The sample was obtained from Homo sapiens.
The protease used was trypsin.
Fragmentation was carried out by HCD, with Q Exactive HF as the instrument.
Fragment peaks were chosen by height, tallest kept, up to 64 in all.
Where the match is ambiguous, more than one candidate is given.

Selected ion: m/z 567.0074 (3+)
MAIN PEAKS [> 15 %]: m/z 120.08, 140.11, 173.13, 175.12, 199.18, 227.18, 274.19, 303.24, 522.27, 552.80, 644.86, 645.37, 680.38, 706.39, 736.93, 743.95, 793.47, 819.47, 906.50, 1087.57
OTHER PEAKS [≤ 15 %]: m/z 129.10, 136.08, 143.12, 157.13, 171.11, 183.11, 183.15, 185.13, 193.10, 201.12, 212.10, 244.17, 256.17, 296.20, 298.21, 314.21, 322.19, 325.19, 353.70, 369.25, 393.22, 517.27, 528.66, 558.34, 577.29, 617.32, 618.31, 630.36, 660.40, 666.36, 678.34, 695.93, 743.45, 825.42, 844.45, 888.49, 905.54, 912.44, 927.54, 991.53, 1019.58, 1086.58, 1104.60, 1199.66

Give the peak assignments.
y1 +R at 175.12, y2 +V at 274.19, y9 at 1104.60, y9(2+) at 552.80, y10(2+) +K[Propionyl] at 644.86, y11(2+) +A at 680.38, y12(2+) +I at 736.93, y13(2+) +L at 793.47, b2 +IL at 227.18, b5(2+) +IAK[Propionyl] at 298.21, y9-H2O at 1086.58, y9-NH3 at 1087.57, a2 at 199.18, int(IA-CO) at 157.13, int(IA) at 185.13, int(AK[Propionyl]) at 256.17, int(IAK[Propionyl]) at 369.25, Imm-F at 120.08

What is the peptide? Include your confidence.
ILIAK[Propionyl]PIMFRGEVR
Estimated probability: 90%

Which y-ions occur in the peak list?
y1, y2, y9, y10, y11, y12 and y13.